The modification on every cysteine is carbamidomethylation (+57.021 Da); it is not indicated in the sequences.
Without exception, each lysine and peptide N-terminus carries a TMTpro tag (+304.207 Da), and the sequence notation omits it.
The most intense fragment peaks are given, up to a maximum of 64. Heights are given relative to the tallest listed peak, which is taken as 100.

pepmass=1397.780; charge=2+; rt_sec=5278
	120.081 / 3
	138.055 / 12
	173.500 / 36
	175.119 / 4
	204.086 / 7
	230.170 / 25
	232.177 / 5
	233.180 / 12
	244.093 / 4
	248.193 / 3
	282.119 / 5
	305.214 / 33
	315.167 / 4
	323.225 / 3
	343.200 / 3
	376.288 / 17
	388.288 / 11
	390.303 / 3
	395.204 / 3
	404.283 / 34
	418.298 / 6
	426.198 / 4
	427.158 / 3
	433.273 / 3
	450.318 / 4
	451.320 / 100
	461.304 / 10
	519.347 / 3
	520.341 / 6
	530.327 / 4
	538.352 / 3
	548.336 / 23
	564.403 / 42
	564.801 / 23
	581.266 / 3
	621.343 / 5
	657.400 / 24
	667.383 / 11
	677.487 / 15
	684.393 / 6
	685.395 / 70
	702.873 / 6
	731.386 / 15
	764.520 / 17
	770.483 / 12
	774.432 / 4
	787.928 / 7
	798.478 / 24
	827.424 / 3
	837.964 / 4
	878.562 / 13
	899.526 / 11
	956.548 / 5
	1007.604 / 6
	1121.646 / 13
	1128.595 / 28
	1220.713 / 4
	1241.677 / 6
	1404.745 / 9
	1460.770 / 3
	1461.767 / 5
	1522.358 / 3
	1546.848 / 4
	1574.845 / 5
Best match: VGSHITGGDIYGIVNENSLIK
Reliability: near certain, 99%
Calculated monoisotopic mass: 2793.5522 Da
Protein: V-type proton ATPase catalytic subunit A (Atp6v1a, A0A1W2Q641)
Species: Rattus norvegicus
Observed mass: 2793.545 Da
Ions assigned:
451.320	y1
564.403	y2
677.487	y3
764.520	y4
878.562	y5
1007.604	y6
1121.646	y7
1220.713	y8
404.283	b1
461.304	b2
548.336	b3
685.395	b4
798.478	b5
899.526	b6
956.548	b7
1128.595	b9
1241.677	b10
621.343	b10++
1404.745	b11
702.873	b11++
1461.767	b12
731.386	b12++
1574.845	b13
787.928	b13++
530.327	b3-H2O
667.383	b4-H2O
376.288	a1
520.341	a3
657.400	a4
770.483	a5
1546.848	a13
244.093	int NE
282.119	int GSH
315.167	int NSL
395.204	int GSHI
305.214	whole tag

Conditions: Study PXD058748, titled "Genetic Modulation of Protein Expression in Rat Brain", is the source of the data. Sample species: Rattus norvegicus. Conditions of this sample: material: whole brain. The sample was digested using trypsin. The fragmentation method was HCD, and the measurements were made on Orbitrap Fusion.